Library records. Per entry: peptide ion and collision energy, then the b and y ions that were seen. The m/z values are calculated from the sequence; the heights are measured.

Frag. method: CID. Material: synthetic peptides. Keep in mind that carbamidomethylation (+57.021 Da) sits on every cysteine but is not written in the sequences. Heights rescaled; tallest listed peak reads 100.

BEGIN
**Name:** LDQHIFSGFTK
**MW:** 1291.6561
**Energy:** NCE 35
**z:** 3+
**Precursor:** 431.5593
n & Mass & Intensity & ion \\
1 & 124.584 & 1 & y2++ \\
2 & 147.113 & 2 & y1 \\
3 & 198.118 & 1 & y3++ \\
4 & 226.629 & 1 & y4++ \\
5 & 229.118 & 13 & b2 \\
6 & 247.622 & 2 & b4++ \\
7 & 248.160 & 3 & y2 \\
8 & 270.145 & 2 & y5++ \\
9 & 357.177 & 2 & b3 \\
10 & 377.698 & 6 & b6++ \\
11 & 395.229 & 3 & y3 \\
12 & 400.221 & 7 & y7++ \\
13 & 421.214 & 1 & b7++ \\
14 & 449.725 & 1 & b8++ \\
15 & 452.250 & 11 & y4 \\
16 & 468.751 & 6 & y8++ \\
17 & 494.236 & 19 & b4 \\
18 & 523.259 & 1 & b9++ \\
19 & 532.780 & 24 & y9++ \\
20 & 539.282 & 34 & y5 \\
21 & 573.783 & 5 & b10++ \\
22 & 590.293 & 100 & y10++ \\
23 & 607.320 & 6 & b5 \\
24 & 686.351 & 24 & y6 \\
25 & 754.388 & 1 & b6 \\
26 & 799.435 & 5 & y7 \\
27 & 841.420 & 1 & b7 \\
28 & 898.442 & 1 & b8 \\
29 & 936.494 & 1 & y8 \\
30 & 1045.510 & 1 & b9 \\
END

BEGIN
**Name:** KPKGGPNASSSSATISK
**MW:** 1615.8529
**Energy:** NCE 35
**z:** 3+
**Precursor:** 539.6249
n & Mass & Intensity & ion \\
1 & 226.155 & 10 & b2 \\
2 & 234.145 & 6 & y2 \\
3 & 260.160 & 1 & y5++ \\
4 & 283.176 & 2 & b6++ \\
5 & 303.676 & 1 & y6++ \\
6 & 340.198 & 4 & b7++ \\
7 & 347.193 & 5 & y7++ \\
8 & 347.229 & 5 & y3 \\
9 & 354.250 & 3 & b3 \\
10 & 375.716 & 19 & b8++ \\
11 & 390.709 & 3 & y8++ \\
12 & 411.271 & 37 & b4 \\
13 & 419.233 & 40 & b9++ \\
14 & 434.225 & 3 & y9++ \\
15 & 448.277 & 8 & y4 \\
16 & 462.749 & 39 & b10++ \\
17 & 468.293 & 5 & b5 \\
18 & 469.743 & 3 & y10++ \\
19 & 506.265 & 14 & b11++ \\
20 & 519.314 & 19 & y5 \\
21 & 549.781 & 3 & b12++ \\
22 & 565.346 & 4 & b6 \\
23 & 575.291 & 3 & y12++ \\
24 & 585.299 & 5 & b13++ \\
25 & 603.802 & 1 & y13++ \\
26 & 606.346 & 33 & y6 \\
27 & 632.312 & 1 & y14++ \\
28 & 679.389 & 9 & b7 \\
29 & 692.365 & 19 & b15++ \\
30 & 693.378 & 79 & y7 \\
31 & 696.360 & 19 & y15++ \\
32 & 735.881 & 17 & b16++ \\
33 & 744.886 & 100 & y16++ \\
34 & 750.426 & 11 & b8 \\
35 & 780.410 & 92 & y8 \\
36 & 837.458 & 8 & b9 \\
37 & 867.442 & 34 & y9 \\
38 & 924.490 & 2 & b10 \\
39 & 938.479 & 5 & y10 \\
40 & 1011.522 & 1 & b11 \\
41 & 1052.522 & 1 & y11 \\
42 & 1098.554 & 1 & b12 \\
43 & 1206.596 & 1 & y13 \\
44 & 1263.618 & 1 & y14 \\
45 & 1270.639 & 1 & b14 \\
END

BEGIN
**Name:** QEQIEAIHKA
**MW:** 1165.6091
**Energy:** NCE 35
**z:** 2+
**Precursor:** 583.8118
n & Mass & Intensity & ion \\
1 & 218.150 & 9 & y2 \\
2 & 258.108 & 41 & b2 \\
3 & 270.169 & 1 & y5++ \\
4 & 355.209 & 21 & y3 \\
5 & 386.167 & 6 & b3 \\
6 & 391.232 & 1 & y7++ \\
7 & 455.261 & 8 & y8++ \\
8 & 468.293 & 7 & y4 \\
9 & 475.241 & 9 & b8++ \\
10 & 499.251 & 1 & b4 \\
11 & 519.783 & 7 & y9++ \\
12 & 539.288 & 100 & b9++ \\
13 & 539.330 & 100 & y5 \\
14 & 628.294 & 4 & b5 \\
15 & 668.373 & 15 & y6 \\
16 & 699.331 & 4 & b6 \\
17 & 781.457 & 8 & y7 \\
18 & 812.415 & 4 & b7 \\
19 & 909.515 & 10 & y8 \\
20 & 949.474 & 11 & b8 \\
21 & 1038.558 & 1 & y9 \\
END

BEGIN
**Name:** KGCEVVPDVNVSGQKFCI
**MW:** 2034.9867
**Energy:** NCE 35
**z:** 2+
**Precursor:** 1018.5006
n & Mass & Intensity & ion \\
1 & 292.133 & 1 & y2 \\
2 & 346.154 & 1 & b3 \\
3 & 439.201 & 2 & y3 \\
4 & 475.197 & 4 & b4 \\
5 & 492.745 & 1 & b9++ \\
6 & 567.296 & 9 & y4 \\
7 & 574.265 & 13 & b5 \\
8 & 576.298 & 1 & y10++ \\
9 & 599.300 & 1 & b11++ \\
10 & 642.816 & 1 & b12++ \\
11 & 671.327 & 1 & b13++ \\
12 & 673.334 & 68 & b6 \\
13 & 682.337 & 1 & y12++ \\
14 & 695.354 & 1 & y5 \\
15 & 731.872 & 1 & y13++ \\
16 & 735.356 & 1 & b14++ \\
17 & 752.376 & 7 & y6 \\
18 & 770.387 & 2 & b7 \\
19 & 781.406 & 1 & y14++ \\
20 & 799.404 & 2 & b15++ \\
21 & 839.408 & 16 & y7 \\
22 & 845.927 & 1 & y15++ \\
23 & 872.938 & 32 & b16++ \\
24 & 885.413 & 30 & b8 \\
25 & 938.476 & 7 & y8 \\
26 & 952.953 & 16 & b17++ \\
27 & 954.453 & 8 & y17++ \\
28 & 984.482 & 15 & b9 \\
29 & 1052.519 & 13 & y9 \\
30 & 1098.525 & 6 & b10 \\
31 & 1151.588 & 28 & y10 \\
32 & 1197.593 & 16 & b11 \\
33 & 1266.615 & 4 & y11 \\
34 & 1284.625 & 7 & b12 \\
35 & 1341.647 & 3 & b13 \\
36 & 1363.667 & 100 & y12 \\
37 & 1462.736 & 15 & y13 \\
38 & 1469.705 & 10 & b14 \\
39 & 1561.804 & 3 & y14 \\
40 & 1597.800 & 3 & b15 \\
41 & 1690.847 & 1 & y15 \\
42 & 1744.869 & 1 & b16 \\
43 & 1850.878 & 1 & y16 \\
44 & 1907.899 & 1 & y17 \\
END

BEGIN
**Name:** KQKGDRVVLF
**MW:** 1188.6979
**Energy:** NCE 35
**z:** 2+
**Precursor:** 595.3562
n & Mass & Intensity & ion \\
1 & 257.161 & 5 & b2 \\
2 & 279.156 & 7 & b5++ \\
3 & 279.170 & 7 & y2 \\
4 & 317.208 & 1 & y5++ \\
5 & 357.206 & 1 & b6++ \\
6 & 378.239 & 1 & y3 \\
7 & 385.256 & 4 & b3 \\
8 & 403.232 & 1 & y7++ \\
9 & 406.741 & 3 & b7++ \\
10 & 442.277 & 6 & b4 \\
11 & 456.275 & 26 & b8++ \\
12 & 467.279 & 3 & y8++ \\
13 & 477.307 & 2 & y4 \\
14 & 512.817 & 100 & b9++ \\
15 & 531.309 & 20 & y9++ \\
16 & 557.304 & 8 & b5 \\
17 & 633.408 & 14 & y5 \\
18 & 713.405 & 2 & b6 \\
19 & 748.435 & 3 & y6 \\
20 & 805.457 & 28 & y7 \\
21 & 812.474 & 3 & b7 \\
22 & 911.542 & 9 & b8 \\
23 & 933.552 & 38 & y8 \\
24 & 1024.626 & 3 & b9 \\
25 & 1061.610 & 14 & y9 \\
END

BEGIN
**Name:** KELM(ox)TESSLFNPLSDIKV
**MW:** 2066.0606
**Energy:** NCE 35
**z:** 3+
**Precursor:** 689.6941
n & Mass & Intensity & ion \\
1 & 246.181 & 12 & y2 \\
2 & 258.145 & 1 & b2 \\
3 & 281.166 & 1 & y5++ \\
4 & 310.160 & 1 & b5++ \\
5 & 359.265 & 2 & y3 \\
6 & 371.229 & 1 & b3 \\
7 & 374.681 & 1 & b6++ \\
8 & 386.234 & 3 & y7++ \\
9 & 418.197 & 1 & b7++ \\
10 & 461.713 & 1 & b8++ \\
11 & 474.292 & 2 & y4 \\
12 & 516.790 & 5 & y9++ \\
13 & 518.255 & 6 & b9++ \\
14 & 518.264 & 6 & b4 \\
15 & 561.324 & 6 & y5 \\
16 & 573.332 & 2 & y10++ \\
17 & 591.789 & 8 & b10++ \\
18 & 616.848 & 2 & y11++ \\
19 & 619.312 & 1 & b5 \\
20 & 648.811 & 15 & b11++ \\
21 & 660.364 & 2 & y12++ \\
22 & 674.408 & 2 & y6 \\
23 & 697.337 & 1 & b12++ \\
24 & 724.885 & 1 & y13++ \\
25 & 748.355 & 2 & b6 \\
26 & 753.879 & 3 & b13++ \\
27 & 771.461 & 16 & y7 \\
28 & 775.409 & 1 & y14++ \\
29 & 797.395 & 3 & b14++ \\
30 & 835.387 & 1 & b7 \\
31 & 848.927 & 1 & y15++ \\
32 & 854.909 & 13 & b15++ \\
33 & 885.504 & 12 & y8 \\
34 & 905.469 & 1 & y16++ \\
35 & 911.451 & 100 & b16++ \\
36 & 922.419 & 3 & b8 \\
37 & 975.498 & 23 & b17++ \\
38 & 1032.572 & 9 & y9 \\
39 & 1035.503 & 6 & b9 \\
40 & 1145.656 & 1 & y10 \\
41 & 1182.571 & 3 & b10 \\
42 & 1232.688 & 1 & y11 \\
43 & 1296.614 & 2 & b11 \\
44 & 1319.721 & 1 & y12 \\
45 & 1393.667 & 1 & b12 \\
46 & 1448.763 & 1 & y13 \\
47 & 1506.751 & 1 & b13 \\
48 & 1549.811 & 1 & y14 \\
49 & 1593.783 & 1 & b14 \\
50 & 1696.846 & 1 & y15 \\
51 & 1708.810 & 1 & b15 \\
52 & 1821.894 & 1 & b16 \\
END

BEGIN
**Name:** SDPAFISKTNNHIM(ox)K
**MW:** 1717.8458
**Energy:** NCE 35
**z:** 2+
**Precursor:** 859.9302
n & Mass & Intensity & ion \\
1 & 294.148 & 3 & y2 \\
2 & 371.156 & 2 & b4 \\
3 & 437.216 & 1 & y7++ \\
4 & 474.245 & 2 & b9++ \\
5 & 501.263 & 2 & y8++ \\
6 & 518.225 & 2 & b5 \\
7 & 544.291 & 3 & y4 \\
8 & 588.288 & 1 & b11++ \\
9 & 601.322 & 1 & y10++ \\
10 & 631.309 & 9 & b6 \\
11 & 656.818 & 7 & b12++ \\
12 & 658.334 & 1 & y5 \\
13 & 710.374 & 6 & y12++ \\
14 & 713.360 & 12 & b13++ \\
15 & 718.341 & 7 & b7 \\
16 & 758.901 & 100 & y13++ \\
17 & 772.377 & 4 & y6 \\
18 & 786.877 & 13 & b14++ \\
19 & 816.414 & 25 & y14++ \\
20 & 846.436 & 7 & b8 \\
21 & 873.425 & 3 & y7 \\
22 & 947.483 & 5 & b9 \\
23 & 1001.520 & 8 & y8 \\
24 & 1061.526 & 4 & b10 \\
25 & 1088.552 & 19 & y9 \\
26 & 1175.569 & 2 & b11 \\
27 & 1201.636 & 5 & y10 \\
28 & 1312.628 & 1 & b12 \\
29 & 1348.704 & 2 & y11 \\
30 & 1425.712 & 4 & b13 \\
31 & 1516.794 & 1 & y13 \\
32 & 1572.748 & 2 & b14 \\
END

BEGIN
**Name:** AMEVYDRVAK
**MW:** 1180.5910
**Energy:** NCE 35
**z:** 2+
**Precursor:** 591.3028
n & Mass & Intensity & ion \\
1 & 203.085 & 20 & b2 \\
2 & 218.150 & 12 & y2 \\
3 & 317.218 & 8 & y3 \\
4 & 332.127 & 44 & b3 \\
5 & 376.208 & 3 & y6++ \\
6 & 425.743 & 25 & y7++ \\
7 & 431.196 & 18 & b4 \\
8 & 433.197 & 5 & b7++ \\
9 & 473.319 & 79 & y4 \\
10 & 482.731 & 9 & b8++ \\
11 & 490.264 & 78 & y8++ \\
12 & 518.250 & 13 & b9++ \\
13 & 555.784 & 40 & y9++ \\
14 & 709.286 & 26 & b6 \\
15 & 751.410 & 100 & y6 \\
16 & 850.478 & 56 & y7 \\
17 & 865.387 & 18 & b7 \\
18 & 964.456 & 36 & b8 \\
19 & 979.521 & 40 & y8 \\
20 & 1035.493 & 62 & b9 \\
21 & 1110.561 & 1 & y9 \\
END

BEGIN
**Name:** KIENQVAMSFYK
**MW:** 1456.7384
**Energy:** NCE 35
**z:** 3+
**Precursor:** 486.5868
n & Mass & Intensity & ion \\
1 & 147.113 & 1 & y1 \\
2 & 186.118 & 1 & b3++ \\
3 & 229.126 & 1 & y3++ \\
4 & 242.186 & 3 & b2 \\
5 & 243.140 & 3 & b4++ \\
6 & 307.169 & 21 & b5++ \\
7 & 310.176 & 4 & y2 \\
8 & 338.162 & 11 & y5++ \\
9 & 356.703 & 83 & b6++ \\
10 & 371.229 & 4 & b3 \\
11 & 373.681 & 19 & y6++ \\
12 & 392.222 & 43 & b7++ \\
13 & 423.215 & 7 & y7++ \\
14 & 457.245 & 12 & y3 \\
15 & 457.742 & 12 & b8++ \\
16 & 487.244 & 1 & y8++ \\
17 & 501.258 & 2 & b9++ \\
18 & 544.266 & 21 & y9++ \\
19 & 544.277 & 21 & y4 \\
20 & 574.792 & 2 & b10++ \\
21 & 608.787 & 3 & y10++ \\
22 & 613.330 & 54 & b5 \\
23 & 656.324 & 6 & b11++ \\
24 & 665.329 & 2 & y11++ \\
25 & 675.317 & 44 & y5 \\
26 & 712.399 & 19 & b6 \\
27 & 746.354 & 100 & y6 \\
28 & 783.436 & 7 & b7 \\
29 & 845.423 & 7 & y7 \\
30 & 914.476 & 1 & b8 \\
END

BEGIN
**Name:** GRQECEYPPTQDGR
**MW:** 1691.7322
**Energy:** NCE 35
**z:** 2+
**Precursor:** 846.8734
n & Mass & Intensity & ion \\
1 & 342.188 & 3 & b3 \\
2 & 347.167 & 2 & y3 \\
3 & 467.225 & 1 & y8++ \\
4 & 471.231 & 16 & b4 \\
5 & 475.226 & 4 & y4 \\
6 & 559.240 & 1 & b9++ \\
7 & 576.274 & 3 & y5 \\
8 & 631.262 & 3 & b5 \\
9 & 673.326 & 9 & y6 \\
10 & 676.283 & 1 & y11++ \\
11 & 731.307 & 1 & b12++ \\
12 & 759.818 & 2 & b13++ \\
13 & 760.304 & 41 & b6 \\
14 & 770.379 & 70 & y7 \\
15 & 818.363 & 5 & y13++ \\
16 & 923.368 & 49 & b7 \\
17 & 933.442 & 40 & y8 \\
18 & 1020.420 & 5 & b8 \\
19 & 1062.485 & 6 & y9 \\
20 & 1117.473 & 2 & b9 \\
21 & 1218.521 & 4 & b10 \\
22 & 1222.516 & 21 & y10 \\
23 & 1346.579 & 4 & b11 \\
24 & 1351.558 & 3 & y11 \\
25 & 1461.606 & 100 & b12 \\
26 & 1479.617 & 4 & y12 \\
27 & 1518.628 & 5 & b13 \\
28 & 1635.718 & 1 & y13 \\
END

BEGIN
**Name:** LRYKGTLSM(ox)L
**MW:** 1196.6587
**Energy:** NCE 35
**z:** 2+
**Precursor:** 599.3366
n & Mass & Intensity & ion \\
1 & 270.192 & 13 & b2 \\
2 & 279.137 & 15 & y2 \\
3 & 360.214 & 1 & b6++ \\
4 & 366.169 & 19 & y3 \\
5 & 383.212 & 1 & y7++ \\
6 & 416.756 & 6 & b7++ \\
7 & 433.256 & 11 & b3 \\
8 & 460.272 & 14 & b8++ \\
9 & 464.744 & 3 & y8++ \\
10 & 479.253 & 11 & y4 \\
11 & 533.789 & 30 & b9++ \\
12 & 542.795 & 100 & y9++ \\
13 & 561.351 & 49 & b4 \\
14 & 580.301 & 2 & y5 \\
15 & 618.372 & 7 & b5 \\
16 & 637.323 & 7 & y6 \\
17 & 719.420 & 15 & b6 \\
18 & 765.417 & 4 & y7 \\
19 & 832.504 & 61 & b7 \\
20 & 919.536 & 19 & b8 \\
21 & 928.481 & 12 & y8 \\
22 & 1066.571 & 1 & b9 \\
23 & 1084.582 & 1 & y9 \\
END

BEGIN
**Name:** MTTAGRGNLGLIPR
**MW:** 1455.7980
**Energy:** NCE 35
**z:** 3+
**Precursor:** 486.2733
n & Mass & Intensity & ion \\
1 & 175.119 & 1 & y1 \\
2 & 193.132 & 1 & y3++ \\
3 & 233.095 & 17 & b2 \\
4 & 249.674 & 1 & y4++ \\
5 & 272.172 & 4 & y2 \\
6 & 278.184 & 1 & y5++ \\
7 & 309.655 & 1 & b6++ \\
8 & 334.726 & 2 & y6++ \\
9 & 338.166 & 1 & b7++ \\
10 & 385.256 & 9 & y3 \\
11 & 391.748 & 1 & y7++ \\
12 & 395.187 & 2 & b8++ \\
13 & 405.180 & 3 & b4 \\
14 & 420.259 & 2 & y8++ \\
15 & 451.729 & 11 & b9++ \\
16 & 462.202 & 5 & b5 \\
17 & 480.240 & 13 & b10++ \\
18 & 498.309 & 8 & y9++ \\
19 & 498.340 & 8 & y4 \\
20 & 526.820 & 18 & y10++ \\
21 & 536.782 & 4 & b11++ \\
22 & 555.361 & 20 & y5 \\
23 & 562.338 & 16 & y11++ \\
24 & 593.324 & 2 & b12++ \\
25 & 612.862 & 100 & y12++ \\
26 & 618.303 & 1 & b6 \\
27 & 663.386 & 49 & y13++ \\
28 & 668.445 & 23 & y6 \\
29 & 675.324 & 1 & b7 \\
30 & 782.488 & 1 & y7 \\
31 & 789.367 & 1 & b8 \\
32 & 839.510 & 1 & y8 \\
33 & 902.451 & 1 & b9 \\
34 & 959.473 & 1 & b10 \\
35 & 1072.557 & 1 & b11 \\
END

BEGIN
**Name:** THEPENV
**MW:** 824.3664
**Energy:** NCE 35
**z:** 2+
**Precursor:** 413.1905
n & Mass & Intensity & ion \\
1 & 118.086 & 3 & y1 \\
2 & 232.129 & 31 & y2 \\
3 & 233.108 & 3 & b4++ \\
4 & 239.114 & 4 & b2 \\
5 & 297.630 & 1 & b5++ \\
6 & 354.651 & 60 & b6++ \\
7 & 361.172 & 1 & y3 \\
8 & 368.156 & 6 & b3 \\
9 & 458.225 & 3 & y4 \\
10 & 465.209 & 2 & b4 \\
11 & 587.267 & 3 & y5 \\
12 & 594.252 & 62 & b5 \\
13 & 708.295 & 100 & b6 \\
END

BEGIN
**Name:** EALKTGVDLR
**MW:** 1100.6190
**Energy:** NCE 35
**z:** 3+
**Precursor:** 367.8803
n & Mass & Intensity & ion \\
1 & 144.605 & 1 & y2++ \\
2 & 175.119 & 5 & y1 \\
3 & 201.087 & 4 & b2 \\
4 & 202.119 & 21 & y3++ \\
5 & 251.653 & 14 & y4++ \\
6 & 272.160 & 1 & b5++ \\
7 & 280.164 & 7 & y5++ \\
8 & 288.203 & 11 & y2 \\
9 & 314.171 & 1 & b3 \\
10 & 330.687 & 100 & y6++ \\
11 & 350.205 & 10 & b7++ \\
12 & 394.735 & 62 & y7++ \\
13 & 403.230 & 84 & y3 \\
14 & 407.719 & 1 & b8++ \\
15 & 442.266 & 1 & b4 \\
16 & 451.277 & 16 & y8++ \\
17 & 502.298 & 18 & y4 \\
18 & 543.314 & 1 & b5 \\
19 & 559.320 & 3 & y5 \\
20 & 600.335 & 1 & b6 \\
21 & 660.367 & 1 & y6 \\
22 & 699.404 & 1 & b7 \\
END